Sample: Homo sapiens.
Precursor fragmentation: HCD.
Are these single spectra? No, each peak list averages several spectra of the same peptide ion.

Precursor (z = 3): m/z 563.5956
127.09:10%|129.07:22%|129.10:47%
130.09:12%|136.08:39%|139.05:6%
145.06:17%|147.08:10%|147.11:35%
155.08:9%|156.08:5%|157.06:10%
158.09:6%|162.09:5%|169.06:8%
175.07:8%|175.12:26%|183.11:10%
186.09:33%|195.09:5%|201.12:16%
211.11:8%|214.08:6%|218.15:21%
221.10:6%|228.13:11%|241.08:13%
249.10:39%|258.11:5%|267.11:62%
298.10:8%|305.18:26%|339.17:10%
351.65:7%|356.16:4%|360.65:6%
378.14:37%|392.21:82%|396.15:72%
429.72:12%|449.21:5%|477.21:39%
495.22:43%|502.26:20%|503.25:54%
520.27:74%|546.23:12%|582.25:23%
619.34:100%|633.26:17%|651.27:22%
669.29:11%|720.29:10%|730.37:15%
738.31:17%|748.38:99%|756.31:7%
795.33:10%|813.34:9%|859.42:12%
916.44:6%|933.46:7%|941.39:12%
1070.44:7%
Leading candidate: EHEVSSSGQEVQSSAK [0.99]
Theoretical neutral mass: 1687.7649 Da; Explained intensity: 82%; Backbone bonds with an ion: 14 of 15; From protein: Keratin, type I cytoskeletal 9 (KRT9, P35527); Location: 353-368; Taxon: Homo sapiens; Residues the ladder does not order: E1-H2
Interpreted peaks: y1-H2O 129.10; y1-NH3 130.09; int. SG 145.06; int. SS-CO 147.08; y1 147.11; int. SS-H2O 157.06; int. GQ-CO 158.09; int. SS 175.07; int. GQ 186.09; y2-NH3 201.12; y2 218.15; int. VQ 228.13; b2-H2O 249.10; int. QE 258.11; b2 267.11; y3 305.18; b3-H2O 378.14; y4 392.21; b3 396.15; y8-H2O^2 429.72; b4-H2O 477.21; b4 495.22; y5-H2O 502.26; y5-NH3 503.25; y5 520.27; b5 582.25; y6 619.34; b6-H2O 651.27; b6 669.29; y7-H2O 730.37; b7-H2O 738.31; y7 748.38; b7 756.31; b8-H2O 795.33; b8 813.34; y8-NH3 859.42; y9-NH3 916.44; y9 933.46; b9 941.39; b10 1070.44